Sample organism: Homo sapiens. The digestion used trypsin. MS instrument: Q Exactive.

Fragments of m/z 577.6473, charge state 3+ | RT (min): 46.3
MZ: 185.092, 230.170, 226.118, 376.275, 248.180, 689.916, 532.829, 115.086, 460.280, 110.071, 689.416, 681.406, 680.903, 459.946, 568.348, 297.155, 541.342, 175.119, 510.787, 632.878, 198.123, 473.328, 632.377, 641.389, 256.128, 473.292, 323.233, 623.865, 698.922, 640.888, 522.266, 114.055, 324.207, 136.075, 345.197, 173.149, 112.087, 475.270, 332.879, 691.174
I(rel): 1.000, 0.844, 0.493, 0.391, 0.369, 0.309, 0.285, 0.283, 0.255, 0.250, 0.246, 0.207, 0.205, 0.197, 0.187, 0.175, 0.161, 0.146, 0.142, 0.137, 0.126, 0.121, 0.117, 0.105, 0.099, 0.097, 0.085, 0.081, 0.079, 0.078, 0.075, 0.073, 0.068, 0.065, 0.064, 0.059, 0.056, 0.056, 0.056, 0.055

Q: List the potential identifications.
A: [Acetyl]-AAAPQAPGRGS[Phospho]LRK[TMT6plex]
Est. probability: 0.99

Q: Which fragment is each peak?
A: 185.09 = b2, 230.17 = tag ion, 226.12 = int(APG), 376.28 = y1, 689.92 = y11-H3PO4^2 13C, 689.42 = y11-H3PO4^2, 297.16 = int(APQ), 541.34 = y8-H3PO4^2, 641.39 = y10-H3PO4^2 13C, 256.13 = b3, 323.23 = y3^2, 640.89 = y10-H3PO4^2, 114.06 = b1, 112.09 = R-NH3 immonium

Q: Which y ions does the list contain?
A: y1 and y3.

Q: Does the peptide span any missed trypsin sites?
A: 2 in total, after R9 and R13.

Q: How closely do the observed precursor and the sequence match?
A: Since the calculated m/z is 577.6470, the error works out to +0.5 ppm.

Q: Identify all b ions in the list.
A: b1, b2 and b3.